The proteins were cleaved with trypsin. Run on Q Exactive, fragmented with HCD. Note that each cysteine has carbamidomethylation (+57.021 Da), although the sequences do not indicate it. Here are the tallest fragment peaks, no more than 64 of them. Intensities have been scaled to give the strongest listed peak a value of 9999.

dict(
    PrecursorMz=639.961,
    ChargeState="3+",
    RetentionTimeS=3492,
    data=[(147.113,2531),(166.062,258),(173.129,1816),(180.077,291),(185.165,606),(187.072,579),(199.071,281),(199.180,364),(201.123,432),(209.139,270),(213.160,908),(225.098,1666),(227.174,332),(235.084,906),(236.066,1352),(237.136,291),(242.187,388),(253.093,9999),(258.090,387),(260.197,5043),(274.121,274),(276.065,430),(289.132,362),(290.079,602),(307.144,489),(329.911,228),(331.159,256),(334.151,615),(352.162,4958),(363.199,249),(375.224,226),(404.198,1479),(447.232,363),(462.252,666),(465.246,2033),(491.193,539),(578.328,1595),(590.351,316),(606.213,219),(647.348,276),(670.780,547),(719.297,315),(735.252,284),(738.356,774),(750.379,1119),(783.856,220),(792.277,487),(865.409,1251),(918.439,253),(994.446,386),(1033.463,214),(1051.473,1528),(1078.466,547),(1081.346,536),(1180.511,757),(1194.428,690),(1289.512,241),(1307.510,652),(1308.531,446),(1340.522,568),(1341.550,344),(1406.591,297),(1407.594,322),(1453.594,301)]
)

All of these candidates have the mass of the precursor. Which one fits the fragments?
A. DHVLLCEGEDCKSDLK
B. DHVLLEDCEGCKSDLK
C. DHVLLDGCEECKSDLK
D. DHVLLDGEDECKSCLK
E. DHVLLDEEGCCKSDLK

Answer: A

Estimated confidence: firm, 99%
Peak identities: y1 at 147.113 | internal VL-CO at 185.165 | internal EG at 187.072 | internal LL-CO at 199.180 | internal HV-CO at 209.139 | internal VL at 213.160 | a2 at 225.098 | internal LL at 227.174 | b2-H2O at 235.084 | internal HV at 237.136 | y2-H2O at 242.187 | b2 at 253.093 | y2 at 260.197 | internal LC at 274.121 | internal DC at 276.065 | internal CK at 289.132 | internal CE at 290.079 | internal KSD at 331.159 | b3-H2O at 334.151 | b3 at 352.162 | y3 at 375.224 | b4-H2O at 447.232 | y4 at 462.252 | b4 at 465.246 | internal DCKS at 491.193 | b5 at 578.328 | y5 at 590.351 | y11++ at 670.780 | b6 at 738.356 | y6 at 750.379 | y13++ at 783.856 | y7 at 865.409 | y8 at 994.446 | y9-H2O at 1033.463 | y9 at 1051.473 | y10 at 1180.511